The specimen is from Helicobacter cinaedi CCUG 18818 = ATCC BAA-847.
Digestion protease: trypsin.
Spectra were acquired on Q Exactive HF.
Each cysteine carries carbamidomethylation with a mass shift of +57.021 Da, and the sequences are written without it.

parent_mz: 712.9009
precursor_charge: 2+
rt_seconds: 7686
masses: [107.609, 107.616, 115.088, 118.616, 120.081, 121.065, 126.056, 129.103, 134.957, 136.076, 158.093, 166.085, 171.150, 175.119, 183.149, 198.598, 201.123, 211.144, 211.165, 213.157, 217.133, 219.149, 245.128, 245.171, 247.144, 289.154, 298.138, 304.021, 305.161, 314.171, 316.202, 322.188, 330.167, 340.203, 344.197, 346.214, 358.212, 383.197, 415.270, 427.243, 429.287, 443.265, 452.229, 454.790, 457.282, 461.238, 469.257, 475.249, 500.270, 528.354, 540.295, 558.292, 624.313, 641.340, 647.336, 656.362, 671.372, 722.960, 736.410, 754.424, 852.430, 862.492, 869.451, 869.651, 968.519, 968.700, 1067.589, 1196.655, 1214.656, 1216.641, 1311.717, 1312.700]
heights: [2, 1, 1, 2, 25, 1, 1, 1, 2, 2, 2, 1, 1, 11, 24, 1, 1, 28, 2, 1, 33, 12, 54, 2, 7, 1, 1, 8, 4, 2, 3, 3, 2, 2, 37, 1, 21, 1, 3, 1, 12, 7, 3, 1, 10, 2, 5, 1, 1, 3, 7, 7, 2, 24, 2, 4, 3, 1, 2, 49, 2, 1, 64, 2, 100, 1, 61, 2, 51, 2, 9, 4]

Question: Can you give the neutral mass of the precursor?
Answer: 1423.787 Da, the result of (m/z minus 1.00728) times 2.

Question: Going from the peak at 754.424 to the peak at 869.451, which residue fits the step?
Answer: Gap 115.027: aspartate (D), residue mass 115.027.

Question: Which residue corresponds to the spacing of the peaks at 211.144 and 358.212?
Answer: Gap of 147.068 observed, consistent with residue mass 147.068 for phenylalanine (F).

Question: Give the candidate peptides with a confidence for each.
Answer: {"LPFVVDITAFFR": 0.99}

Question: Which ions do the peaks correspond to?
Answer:
120.081,imm. F
158.093,y1-NH3
175.119,y1
183.149,a2
211.144,b2
217.133,internal PF-CO
219.149,internal FV-CO
245.128,internal PF
247.144,internal FV
305.161,y2-NH3
314.171,internal VVD
322.188,y2
330.167,internal DIT
340.203,b3-H2O
344.197,internal PFV
346.214,internal FVV
358.212,b3
429.287,a4
443.265,internal PFVV
452.229,y3-NH3
457.282,b4
461.238,internal FVVD
469.257,y3
540.295,y4
558.292,internal PFVVD
624.313,y5-NH3
641.340,y5
656.362,y11++
671.372,b6
736.410,y6-H2O
754.424,y6
852.430,y7-NH3
869.451,y7
968.519,y8
1067.589,y9
1196.655,y10-H2O
1214.656,y10
1311.717,y11

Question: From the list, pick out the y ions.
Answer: y1, y2, y3, y4, y5, y6, y7, y8, y9, y10 and y11.

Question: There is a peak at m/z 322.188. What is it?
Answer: m/z 322.188 = y2; the last 2 residues (FR), charge 1+.

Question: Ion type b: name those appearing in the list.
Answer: b2, b3, b4 and b6.